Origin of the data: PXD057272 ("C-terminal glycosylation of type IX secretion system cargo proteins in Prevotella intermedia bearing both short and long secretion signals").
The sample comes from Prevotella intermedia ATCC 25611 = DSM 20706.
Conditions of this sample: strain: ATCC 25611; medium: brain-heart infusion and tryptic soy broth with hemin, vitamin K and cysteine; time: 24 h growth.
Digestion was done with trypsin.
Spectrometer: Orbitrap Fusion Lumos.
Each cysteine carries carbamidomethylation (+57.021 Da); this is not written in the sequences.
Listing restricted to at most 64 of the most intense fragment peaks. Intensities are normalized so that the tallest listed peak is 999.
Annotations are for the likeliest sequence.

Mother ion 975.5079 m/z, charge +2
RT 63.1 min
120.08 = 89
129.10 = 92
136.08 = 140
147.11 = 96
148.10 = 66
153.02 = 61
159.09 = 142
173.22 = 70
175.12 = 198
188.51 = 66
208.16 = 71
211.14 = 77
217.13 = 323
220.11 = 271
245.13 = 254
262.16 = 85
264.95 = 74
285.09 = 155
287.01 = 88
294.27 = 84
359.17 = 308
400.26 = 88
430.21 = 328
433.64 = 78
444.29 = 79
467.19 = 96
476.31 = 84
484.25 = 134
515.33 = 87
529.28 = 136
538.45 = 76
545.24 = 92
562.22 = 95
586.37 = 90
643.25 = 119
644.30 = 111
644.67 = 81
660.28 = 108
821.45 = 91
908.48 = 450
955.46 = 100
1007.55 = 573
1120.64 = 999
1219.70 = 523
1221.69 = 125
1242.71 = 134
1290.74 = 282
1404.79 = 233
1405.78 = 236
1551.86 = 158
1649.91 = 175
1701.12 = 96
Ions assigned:
m/z 120.08: imm F
m/z 136.08: imm Y
m/z 159.09: imm W
m/z 175.12: y1
m/z 217.13: internal-PF-CO
m/z 245.13: internal-PF
m/z 359.17: internal-PFN
m/z 430.21: internal-PFNA
m/z 444.29: y4
m/z 515.33: y5
m/z 529.28: internal-PFNAV
m/z 643.25: b5-NH3
m/z 660.28: b5
m/z 821.45: y7
m/z 908.48: y8
m/z 1007.55: y9
m/z 1120.64: y10
m/z 1219.70: y11
m/z 1290.74: y12
m/z 1404.79: y13
m/z 1405.78: y13 isotope
m/z 1551.86: y14
Best hit: WDPFNAVIVSE(me)YAGVLR, highly likely, 90%
Chemical formula: C92H136N22O25
Mass error: -1.8 ppm
Intensity explained: 66%
Cleavages seen: 11 of 16
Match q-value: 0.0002
Species: Prevotella intermedia
Measured neutral mass: 1949.001 Da